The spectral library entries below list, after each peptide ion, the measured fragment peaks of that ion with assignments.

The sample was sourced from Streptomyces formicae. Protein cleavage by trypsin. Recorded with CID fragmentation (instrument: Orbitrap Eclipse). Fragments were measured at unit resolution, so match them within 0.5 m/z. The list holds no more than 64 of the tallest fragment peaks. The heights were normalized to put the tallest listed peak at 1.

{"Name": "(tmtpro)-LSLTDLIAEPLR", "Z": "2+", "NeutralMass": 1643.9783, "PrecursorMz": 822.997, "masses": [1119.55,1120.14,811.49,805.36,1227.63,1260.75,1484.87,834.51,762.33,788.21,787.73,749.54,773.70,418.27,935.43,1119.11,431.26,781.98,796.35,385.22,1488.98,1487.90,1490.79,766.40,926.51,1140.65,748.93,762.91,1489.90,1060.70,604.80,934.86,1027.45,1483.69,1028.66,785.32,813.85,959.35,774.85,585.35,700.73,692.23,906.34,395.20,772.26,1009.41,963.39,733.61,1131.67,788.92,654.36,683.22,719.57,937.46,764.86,791.41,796.98,947.51,1485.74,1412.82,991.35,804.83,1208.65,913.14], "heights": [1.00,0.64,0.56,0.50,0.40,0.37,0.33,0.32,0.28,0.27,0.25,0.24,0.22,0.20,0.20,0.20,0.19,0.19,0.18,0.18,0.18,0.17,0.16,0.15,0.15,0.15,0.15,0.15,0.14,0.14,0.13,0.13,0.13,0.12,0.12,0.12,0.12,0.12,0.11,0.11,0.11,0.11,0.11,0.10,0.10,0.10,0.10,0.10,0.10,0.10,0.10,0.10,0.09,0.09,0.09,0.09,0.09,0.09,0.09,0.09,0.09,0.09,0.09,0.08], "ann": ["","","y7","","y11","b9","","b5","","","","","","b1","","","","","","y3","","","","","y8","y10","","","","b7","","","y9","","","","precursor-H2O^2","","","y5","","","","","","","","","b8","","","","b4","","","","","b6","","","","","",""]}
Assignment confidence: confident, 99%

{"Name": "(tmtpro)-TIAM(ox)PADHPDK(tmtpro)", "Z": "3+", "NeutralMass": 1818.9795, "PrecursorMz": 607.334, "masses": [586.13,418.29,572.34,590.40,663.38,589.40,598.34,519.39,579.33,831.92,579.91,565.27,832.90,830.41,581.00,832.42,598.89,451.32,571.48,577.17,830.90,592.29,400.76,1020.55,587.12,601.21,833.46,1039.62,737.49,664.40,542.33,831.39,390.34,585.44,547.26,1052.65,829.89,565.84,566.41,800.40,1056.59,1053.62,601.66,956.51,799.93,822.87,332.23,905.48,391.70,824.38,1057.58,833.97,685.35,823.51,798.89,452.27,1021.44,1059.56,1058.61], "heights": [1.00,0.17,0.16,0.15,0.15,0.14,0.12,0.11,0.09,0.08,0.07,0.06,0.05,0.05,0.05,0.04,0.04,0.04,0.04,0.04,0.04,0.04,0.04,0.03,0.03,0.03,0.03,0.03,0.03,0.03,0.03,0.03,0.03,0.02,0.02,0.02,0.02,0.02,0.02,0.02,0.02,0.02,0.02,0.02,0.02,0.01,0.01,0.01,0.01,0.01,0.01,0.01,0.01,0.01,0.01,0.01,0.01,0.01,0.01], "ann": ["","","b3-H2O","b3","y3","","","b2","b8^2","","","","","","","","","y1","","","","","y4^2","b7","","","","","b4","y3 iso1","y7^2","","","","","","","","","y4","","","","","","","","b6","","","","","","","","y1 iso1","b7 iso1","",""]}
Assignment confidence: confident, 99%

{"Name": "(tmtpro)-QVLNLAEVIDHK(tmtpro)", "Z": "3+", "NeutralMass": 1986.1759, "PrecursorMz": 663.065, "masses": [614.02,870.89,451.26,871.46,915.51,703.38,588.40,916.52,436.77,472.27,913.96,915.98,622.57,294.63,536.79,870.39,914.44,917.06,759.46,1399.80,816.41,914.96,1072.67,790.94,458.16,618.75,1171.66,778.09,768.92,872.52,408.62,731.94,769.38,532.33,437.31,654.03,352.14,586.32,472.78,1400.70,589.45,645.25,528.13,789.40,607.99,760.42,647.69,917.58,388.34,247.09,380.22,913.45,943.61,1284.80,704.43,790.30,754.84,1172.61,1073.66,522.78,657.05,906.94,433.25,452.25], "heights": [1.00,0.66,0.30,0.29,0.25,0.25,0.24,0.23,0.23,0.23,0.21,0.21,0.21,0.17,0.16,0.14,0.14,0.14,0.14,0.13,0.13,0.12,0.11,0.11,0.10,0.10,0.09,0.09,0.08,0.08,0.08,0.07,0.07,0.07,0.07,0.07,0.07,0.06,0.06,0.06,0.06,0.06,0.06,0.06,0.06,0.06,0.06,0.05,0.05,0.05,0.05,0.05,0.05,0.05,0.05,0.05,0.05,0.05,0.05,0.04,0.04,0.04,0.04,0.04], "ann": ["","","y1","","y5","y3","y2","","b5^2","b6^2","","","","y2^2","b7^2","","","","b4","b10","y4","","b7","","","","b8","y11^2","b11^2 or y11-H2O^2","","","","","b2","","","y3^2","b8^2","","b10 iso1","y2 iso1","","","","","b4 iso1","","","","","","","b6","b9","y3 iso1","","","b8 iso1","b7 iso1","y6^2","","","","y1 iso1"]}
Assignment confidence: confident, 99%